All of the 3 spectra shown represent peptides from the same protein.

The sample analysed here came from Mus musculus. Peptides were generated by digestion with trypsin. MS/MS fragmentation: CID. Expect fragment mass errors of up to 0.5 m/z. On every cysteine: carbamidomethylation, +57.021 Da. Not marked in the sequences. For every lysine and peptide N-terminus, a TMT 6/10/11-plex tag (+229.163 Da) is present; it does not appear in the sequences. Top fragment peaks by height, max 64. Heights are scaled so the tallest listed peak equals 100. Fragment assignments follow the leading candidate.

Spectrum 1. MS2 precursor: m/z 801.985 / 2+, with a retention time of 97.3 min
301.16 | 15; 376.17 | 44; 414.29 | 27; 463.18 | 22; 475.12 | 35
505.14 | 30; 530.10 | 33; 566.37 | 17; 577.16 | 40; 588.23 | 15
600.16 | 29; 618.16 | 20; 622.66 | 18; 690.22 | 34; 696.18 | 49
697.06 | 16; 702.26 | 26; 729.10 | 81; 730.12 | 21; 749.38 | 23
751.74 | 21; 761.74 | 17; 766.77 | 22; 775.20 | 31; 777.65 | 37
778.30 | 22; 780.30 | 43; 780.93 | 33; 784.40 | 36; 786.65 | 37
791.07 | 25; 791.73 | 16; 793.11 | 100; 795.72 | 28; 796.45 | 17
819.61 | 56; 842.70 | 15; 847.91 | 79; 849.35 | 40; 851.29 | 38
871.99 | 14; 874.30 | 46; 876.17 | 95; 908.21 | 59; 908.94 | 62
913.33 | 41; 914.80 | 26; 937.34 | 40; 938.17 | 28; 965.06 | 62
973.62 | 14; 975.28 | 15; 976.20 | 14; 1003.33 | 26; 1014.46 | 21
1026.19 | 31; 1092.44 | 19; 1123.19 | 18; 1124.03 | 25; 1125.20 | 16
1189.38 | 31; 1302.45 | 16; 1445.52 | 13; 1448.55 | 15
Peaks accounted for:
376.17 → y1
463.18 → y2
577.16 → y3
690.22 → y4
874.30 → y6
1003.33 → y7
1189.38 → y8
1302.45 → y9
301.16 → b1
414.29 → b2
600.16 → b3
729.10 → b4
913.33 → b6
793.11 → precursor-H2O^2
730.12 → b4 13C
Sequence: ALWEALLNSK 98%

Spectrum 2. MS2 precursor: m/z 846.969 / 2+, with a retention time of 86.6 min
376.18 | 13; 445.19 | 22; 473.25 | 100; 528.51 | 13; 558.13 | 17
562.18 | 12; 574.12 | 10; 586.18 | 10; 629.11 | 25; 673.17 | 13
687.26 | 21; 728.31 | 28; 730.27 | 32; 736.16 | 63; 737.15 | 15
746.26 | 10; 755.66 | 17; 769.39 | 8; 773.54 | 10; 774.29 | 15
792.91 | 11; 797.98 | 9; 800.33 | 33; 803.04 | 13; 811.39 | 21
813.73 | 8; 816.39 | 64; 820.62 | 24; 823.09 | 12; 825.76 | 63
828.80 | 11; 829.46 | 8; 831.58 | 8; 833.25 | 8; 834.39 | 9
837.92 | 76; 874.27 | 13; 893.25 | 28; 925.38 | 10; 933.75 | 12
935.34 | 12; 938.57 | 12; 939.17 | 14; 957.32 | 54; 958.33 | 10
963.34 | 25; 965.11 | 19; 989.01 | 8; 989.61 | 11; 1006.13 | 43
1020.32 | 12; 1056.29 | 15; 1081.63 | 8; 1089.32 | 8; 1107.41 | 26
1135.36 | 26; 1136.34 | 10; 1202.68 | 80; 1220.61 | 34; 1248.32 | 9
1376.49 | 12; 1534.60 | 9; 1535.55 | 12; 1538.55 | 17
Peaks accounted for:
736.16 → y6
965.11 → y8
1135.36 → y10
1248.32 → y11
1376.49 → y12
445.19 → b2
558.13 → b3
629.11 → b4
728.31 → b5
957.32 → b7
1056.29 → b8
833.25 → y7-H2O
939.17 → b7-H2O
837.92 → precursor-H2O^2
737.15 → y6 13C
958.33 → b7 13C
1136.34 → y10 13C
Sequence: SQIAVNDVFMALR 99%

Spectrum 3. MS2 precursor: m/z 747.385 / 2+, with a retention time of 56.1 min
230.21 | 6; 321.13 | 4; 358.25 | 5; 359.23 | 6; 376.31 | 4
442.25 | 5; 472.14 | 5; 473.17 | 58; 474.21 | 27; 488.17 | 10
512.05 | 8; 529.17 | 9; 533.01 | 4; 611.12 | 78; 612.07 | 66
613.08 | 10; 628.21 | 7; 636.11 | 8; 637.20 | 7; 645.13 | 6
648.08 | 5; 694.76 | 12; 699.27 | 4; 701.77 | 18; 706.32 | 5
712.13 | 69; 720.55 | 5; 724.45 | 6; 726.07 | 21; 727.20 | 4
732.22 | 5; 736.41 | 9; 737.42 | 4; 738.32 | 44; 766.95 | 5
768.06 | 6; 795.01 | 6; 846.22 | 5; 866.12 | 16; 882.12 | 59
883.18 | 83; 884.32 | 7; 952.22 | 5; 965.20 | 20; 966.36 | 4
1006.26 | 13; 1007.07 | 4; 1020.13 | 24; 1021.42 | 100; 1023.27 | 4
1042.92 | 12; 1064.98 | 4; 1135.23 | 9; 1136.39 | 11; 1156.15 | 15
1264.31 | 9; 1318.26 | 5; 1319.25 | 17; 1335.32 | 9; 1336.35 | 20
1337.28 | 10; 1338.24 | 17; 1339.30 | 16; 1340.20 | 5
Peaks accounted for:
472.14 → y4
529.17 → y5
628.21 → y6
699.27 → y7
846.22 → y8
1006.26 → y9
1135.23 → y10
488.17 → b2
648.08 → b3
795.01 → b4
866.12 → b5
965.20 → b6
1319.25 → b10
512.05 → y5-NH3
611.12 → y6-NH3
738.32 → precursor-H2O^2
966.36 → b6 13C
1007.07 → y9 13C
Sequence: EECFAVGPLSR 99%

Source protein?
Sec1 family domain-containing protein 2 (Scfd2, Q8BTY8).

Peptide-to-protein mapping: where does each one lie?
EECFAVGPLSR (234-244), ALWEALLNSK (342-351), SQIAVNDVFMALR (533-545).

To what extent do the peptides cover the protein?
Out of 684 residues, 34; that is 5%.